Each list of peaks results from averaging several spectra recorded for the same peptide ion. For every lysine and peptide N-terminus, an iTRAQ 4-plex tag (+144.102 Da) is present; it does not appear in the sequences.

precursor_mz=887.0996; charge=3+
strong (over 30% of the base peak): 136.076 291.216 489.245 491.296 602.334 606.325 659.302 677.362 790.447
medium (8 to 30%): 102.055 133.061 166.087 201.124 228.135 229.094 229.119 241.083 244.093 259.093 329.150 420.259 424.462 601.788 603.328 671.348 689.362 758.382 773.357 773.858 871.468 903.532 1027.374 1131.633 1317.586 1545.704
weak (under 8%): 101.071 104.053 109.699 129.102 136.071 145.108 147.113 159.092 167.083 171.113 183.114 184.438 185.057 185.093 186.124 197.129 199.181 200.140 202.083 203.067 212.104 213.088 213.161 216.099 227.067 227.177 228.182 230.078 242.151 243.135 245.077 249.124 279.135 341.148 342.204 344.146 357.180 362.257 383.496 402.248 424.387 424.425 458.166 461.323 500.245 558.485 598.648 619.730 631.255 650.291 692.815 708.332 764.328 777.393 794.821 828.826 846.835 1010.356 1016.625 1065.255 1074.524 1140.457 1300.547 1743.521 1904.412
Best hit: TQDISS(+79.97)ISDEDIDIILADAEK
Confidence in the match: 0.75
Close rivals: TQDISSIS(+79.97)DEDIDIILADAEK 0.20
The fragments leave the site open.
Fragment matches for the first candidate: y(1) at 291.216; y(2) at 420.259; y(3) at 491.296; y(4) at 606.325; y(5) at 677.362; y(6) at 790.447; y(7) at 903.532; y(8) at 1016.625; y(9) at 1131.633; b(3) at 489.245; b(4) at 602.334; b(5) at 689.362; b(10) at 1300.547; y(2)-H2O at 402.248; b(5)-H2O at 671.348; b(6)-H3PO4 at 758.382; b(7)-H3PO4 at 871.468; b(13)-H3PO4 at 1545.704; internal IS-H2O at 183.114; internal SD-H2O at 185.057; internal II-CO at 199.181; internal IS at 201.124; internal SD at 203.067; internal QD-CO at 216.099; internal DE-H2O at 227.067; internal II at 227.177; internal DI at 229.119; internal QD at 244.093; internal DE at 245.077; internal IDI at 342.204; internal DID at 344.146; internal QDI at 357.180; Imm-Q at 101.071; Imm-E at 102.055; tag ion at 145.108; b(4) 13C at 603.328

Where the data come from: Material from Plasmodium falciparum was analysed. MS/MS fragmentation: HCD.